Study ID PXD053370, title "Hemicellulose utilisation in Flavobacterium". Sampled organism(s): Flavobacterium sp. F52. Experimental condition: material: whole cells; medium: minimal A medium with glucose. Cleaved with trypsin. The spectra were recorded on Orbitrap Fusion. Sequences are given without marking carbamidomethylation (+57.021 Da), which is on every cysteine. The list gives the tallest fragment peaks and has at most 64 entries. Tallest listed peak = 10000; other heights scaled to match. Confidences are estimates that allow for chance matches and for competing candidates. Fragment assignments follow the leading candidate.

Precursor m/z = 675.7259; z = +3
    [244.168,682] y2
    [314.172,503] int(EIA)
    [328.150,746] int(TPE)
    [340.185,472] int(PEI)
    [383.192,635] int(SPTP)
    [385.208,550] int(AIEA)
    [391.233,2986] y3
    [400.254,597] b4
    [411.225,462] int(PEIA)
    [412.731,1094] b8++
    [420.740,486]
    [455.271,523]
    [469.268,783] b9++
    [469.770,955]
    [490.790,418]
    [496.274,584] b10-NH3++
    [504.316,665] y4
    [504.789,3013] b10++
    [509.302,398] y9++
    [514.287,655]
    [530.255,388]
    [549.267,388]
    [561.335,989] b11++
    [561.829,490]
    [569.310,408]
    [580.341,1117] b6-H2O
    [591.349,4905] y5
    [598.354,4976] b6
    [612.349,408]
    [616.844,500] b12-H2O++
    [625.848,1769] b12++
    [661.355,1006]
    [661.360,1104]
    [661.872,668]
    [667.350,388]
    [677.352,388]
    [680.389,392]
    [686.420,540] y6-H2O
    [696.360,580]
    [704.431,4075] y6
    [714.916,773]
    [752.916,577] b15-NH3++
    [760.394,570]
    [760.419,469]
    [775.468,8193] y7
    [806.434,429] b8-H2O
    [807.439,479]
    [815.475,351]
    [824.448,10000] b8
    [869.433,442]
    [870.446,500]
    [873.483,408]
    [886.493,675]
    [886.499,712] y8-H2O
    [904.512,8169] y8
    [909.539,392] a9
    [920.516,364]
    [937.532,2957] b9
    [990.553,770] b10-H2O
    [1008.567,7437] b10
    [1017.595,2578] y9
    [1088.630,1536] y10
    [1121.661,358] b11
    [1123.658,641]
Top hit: KLASPTPEIAIEALSIFPK
Reliability: very strong
Also possible: none in contention
Modified residues: none
Elemental formula: C95H157N21O27
Calculated monoisotopic mass: 2024.1558 Da
Precursor error: +0.0 ppm
Explained intensity: 83%
Bonds covered: 12 of 18